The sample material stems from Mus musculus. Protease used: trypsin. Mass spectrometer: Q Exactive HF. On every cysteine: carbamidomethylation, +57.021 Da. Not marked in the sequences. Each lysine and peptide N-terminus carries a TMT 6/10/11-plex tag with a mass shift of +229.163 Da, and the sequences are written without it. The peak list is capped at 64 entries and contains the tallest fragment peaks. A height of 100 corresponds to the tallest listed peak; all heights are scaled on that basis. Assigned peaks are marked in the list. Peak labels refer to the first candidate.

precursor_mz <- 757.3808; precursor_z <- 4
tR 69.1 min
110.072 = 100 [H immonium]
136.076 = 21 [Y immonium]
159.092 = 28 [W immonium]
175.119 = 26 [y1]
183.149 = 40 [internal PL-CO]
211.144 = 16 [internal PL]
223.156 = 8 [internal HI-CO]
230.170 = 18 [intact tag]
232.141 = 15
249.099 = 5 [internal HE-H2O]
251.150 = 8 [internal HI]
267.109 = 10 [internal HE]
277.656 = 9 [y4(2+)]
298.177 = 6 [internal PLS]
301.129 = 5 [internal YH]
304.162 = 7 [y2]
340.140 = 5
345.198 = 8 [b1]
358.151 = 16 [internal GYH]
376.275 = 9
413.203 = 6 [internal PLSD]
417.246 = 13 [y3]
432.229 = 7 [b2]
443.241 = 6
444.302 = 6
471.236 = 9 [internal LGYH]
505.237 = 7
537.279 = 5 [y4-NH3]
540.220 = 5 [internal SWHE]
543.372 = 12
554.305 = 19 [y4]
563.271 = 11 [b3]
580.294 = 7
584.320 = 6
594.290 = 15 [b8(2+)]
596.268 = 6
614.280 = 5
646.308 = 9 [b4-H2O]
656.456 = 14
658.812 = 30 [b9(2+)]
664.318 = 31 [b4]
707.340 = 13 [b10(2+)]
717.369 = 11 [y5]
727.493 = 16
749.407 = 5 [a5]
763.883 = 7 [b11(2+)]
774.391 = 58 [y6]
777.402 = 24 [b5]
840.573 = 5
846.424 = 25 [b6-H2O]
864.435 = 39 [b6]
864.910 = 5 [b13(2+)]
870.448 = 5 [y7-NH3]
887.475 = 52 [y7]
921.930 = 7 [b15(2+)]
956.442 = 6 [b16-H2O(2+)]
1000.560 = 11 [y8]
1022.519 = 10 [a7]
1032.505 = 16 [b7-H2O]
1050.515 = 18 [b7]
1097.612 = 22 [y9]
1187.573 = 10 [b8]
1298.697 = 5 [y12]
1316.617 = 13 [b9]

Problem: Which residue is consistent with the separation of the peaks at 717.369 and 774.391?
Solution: Between the peaks lies a gap of 57.022, matching glycine (G), for which the residue mass is 57.021.

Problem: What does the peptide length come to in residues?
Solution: 25 residues.

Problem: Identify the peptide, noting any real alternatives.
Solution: DSMTISWHEPLSDGGSPILGYHIER, probability 0.99

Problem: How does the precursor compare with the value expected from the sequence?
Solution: The deviation from the calculated m/z of 757.3774 is +4.4 ppm.

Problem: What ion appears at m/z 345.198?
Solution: The ion at m/z 345.198 is b1, corresponding to the first residue (D), charge 1+.

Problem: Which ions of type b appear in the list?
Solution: b1, b2, b3, b4, b5, b6, b7, b8, b9, b10, b11, b13 and b15.